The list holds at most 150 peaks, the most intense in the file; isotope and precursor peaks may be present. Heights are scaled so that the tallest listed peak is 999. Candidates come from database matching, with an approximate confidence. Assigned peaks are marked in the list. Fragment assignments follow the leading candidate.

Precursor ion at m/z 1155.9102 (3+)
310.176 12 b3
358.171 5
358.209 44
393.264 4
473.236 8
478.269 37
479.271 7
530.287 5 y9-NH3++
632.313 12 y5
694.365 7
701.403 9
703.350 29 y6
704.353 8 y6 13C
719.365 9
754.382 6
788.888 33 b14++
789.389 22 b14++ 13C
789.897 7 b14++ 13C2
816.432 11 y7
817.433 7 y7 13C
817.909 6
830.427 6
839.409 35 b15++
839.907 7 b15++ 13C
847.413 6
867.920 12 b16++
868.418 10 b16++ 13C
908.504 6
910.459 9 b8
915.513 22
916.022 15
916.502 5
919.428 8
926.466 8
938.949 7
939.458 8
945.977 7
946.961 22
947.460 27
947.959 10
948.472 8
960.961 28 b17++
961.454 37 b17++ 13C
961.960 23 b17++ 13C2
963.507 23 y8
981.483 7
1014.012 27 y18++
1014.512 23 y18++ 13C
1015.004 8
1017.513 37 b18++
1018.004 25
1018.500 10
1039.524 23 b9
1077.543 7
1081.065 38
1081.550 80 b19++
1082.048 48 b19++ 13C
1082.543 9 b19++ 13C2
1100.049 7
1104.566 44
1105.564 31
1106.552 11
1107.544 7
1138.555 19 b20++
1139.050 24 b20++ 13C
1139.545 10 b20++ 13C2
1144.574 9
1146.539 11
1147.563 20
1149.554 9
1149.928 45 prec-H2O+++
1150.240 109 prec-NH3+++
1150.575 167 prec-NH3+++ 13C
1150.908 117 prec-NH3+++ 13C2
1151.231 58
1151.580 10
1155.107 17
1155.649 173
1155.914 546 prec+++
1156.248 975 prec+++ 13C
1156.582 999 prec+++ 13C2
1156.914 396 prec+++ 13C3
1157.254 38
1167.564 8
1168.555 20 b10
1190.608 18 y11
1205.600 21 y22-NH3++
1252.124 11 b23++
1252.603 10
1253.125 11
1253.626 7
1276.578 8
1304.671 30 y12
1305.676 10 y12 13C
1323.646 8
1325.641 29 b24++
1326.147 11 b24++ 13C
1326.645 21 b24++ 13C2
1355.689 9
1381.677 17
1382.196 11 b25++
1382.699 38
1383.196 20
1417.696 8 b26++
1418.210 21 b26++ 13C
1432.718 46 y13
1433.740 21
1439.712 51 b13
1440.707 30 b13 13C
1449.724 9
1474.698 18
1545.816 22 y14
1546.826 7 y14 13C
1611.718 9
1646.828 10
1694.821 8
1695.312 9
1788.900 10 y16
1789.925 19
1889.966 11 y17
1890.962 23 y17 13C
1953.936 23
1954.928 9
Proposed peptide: (pyro)-QVVSRDLEEETGLHTGWIQNGGLFIASNQQR
ID confidence: very high, 99%
Close rivals: -
Matched intensity: 80%; Bond coverage: 16 of 30; Protein match: Sarcosine dehydrogenase, mitochondrial (Sardh, Q99LB7); Protein's organism: Mus musculus; Precursor neutral mass: 3464.709 Da

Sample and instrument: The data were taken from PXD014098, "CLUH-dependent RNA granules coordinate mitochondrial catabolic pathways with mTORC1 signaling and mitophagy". Species: Mus musculus. Recorded for this sample: material: primary hepatocytes; genotype: liver-specific Cluh knockout. Digestion protease: trypsin. These are HCD spectra acquired on Q Exactive.